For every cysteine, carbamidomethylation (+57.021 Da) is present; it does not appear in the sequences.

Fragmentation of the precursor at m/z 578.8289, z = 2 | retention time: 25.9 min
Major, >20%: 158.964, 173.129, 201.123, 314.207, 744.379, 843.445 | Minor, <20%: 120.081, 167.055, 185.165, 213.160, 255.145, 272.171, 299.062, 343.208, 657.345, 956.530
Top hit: SLLVSWQAPR
Chance of being right: 99%
Modifications: none
Calculated monoisotopic mass: 1155.6400 Da
Mass error: +2.8 ppm
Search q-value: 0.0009
Taxon: Mus musculus
Identified fragments: 173.129 a2, 201.123 b2, 744.379 y6, 843.445 y7, 314.207 b3, 255.145 y2-NH3, 956.530 y8, 657.345 y5, 185.165 int(LV-CO), 343.208 y3, 272.171 y2, 213.160 int(LV)

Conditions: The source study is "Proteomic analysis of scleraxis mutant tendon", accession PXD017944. Organism(s): Mus musculus. Experimental condition: material: plantaris tendon; genotype: wild type; treatment: mechanical overload; time: 7 days overload; extract: 4 M guanidine-HCl soluble fraction. The digestion used trypsin. The mass spectrometer used for acquisition was Q Exactive.